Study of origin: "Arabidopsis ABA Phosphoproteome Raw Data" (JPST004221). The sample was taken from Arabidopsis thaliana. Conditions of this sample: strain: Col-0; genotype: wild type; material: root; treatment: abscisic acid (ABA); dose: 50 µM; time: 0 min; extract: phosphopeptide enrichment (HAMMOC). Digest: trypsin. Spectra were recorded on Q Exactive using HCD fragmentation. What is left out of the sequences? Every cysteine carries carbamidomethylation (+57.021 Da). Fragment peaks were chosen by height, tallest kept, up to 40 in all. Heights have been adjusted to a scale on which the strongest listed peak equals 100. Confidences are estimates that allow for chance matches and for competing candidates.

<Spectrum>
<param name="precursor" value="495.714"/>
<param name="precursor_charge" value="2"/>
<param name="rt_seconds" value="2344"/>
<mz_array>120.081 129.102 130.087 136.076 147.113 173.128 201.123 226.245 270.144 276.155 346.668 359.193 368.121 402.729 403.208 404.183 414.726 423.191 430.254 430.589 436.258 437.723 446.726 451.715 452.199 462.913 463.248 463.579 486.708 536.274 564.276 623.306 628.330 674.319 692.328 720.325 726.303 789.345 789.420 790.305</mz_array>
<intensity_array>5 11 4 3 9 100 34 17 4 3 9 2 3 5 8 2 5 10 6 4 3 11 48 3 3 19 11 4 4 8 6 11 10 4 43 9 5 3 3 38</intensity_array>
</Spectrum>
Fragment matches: 147.113: y1+ +K, 276.155: y2+ +E, 423.191: y3+ +M(ox), 536.274: y4+ +L, 623.306: y5+ +S, 790.305: y6+ +S(ph), 452.199: y7++ +L, 201.123: b2+ +SL, 368.121: b3+ +S(ph), 129.102: y1-H2O+, 130.087: y1-NH3+, 359.193: y3-CH4SO+, 692.328: y6-H3PO4+, 726.303: y6-CH4SO+, 346.668: y6-H3PO4++, 403.208: y7-H3PO4++, 270.144: b3-H3PO4+, 173.128: a2+, 446.726: parent-H3PO4++, 486.708: parent-H2O++
Match: SLS(ph)SLM(ox)EK
Probability: 99%
PTMs: phosphorylation on S3 and oxidation on M6
Chemical formula: C37H68N9O18PS
Calculated mass: 989.4141 Da
Backbone bonds with an ion: 7 of 7
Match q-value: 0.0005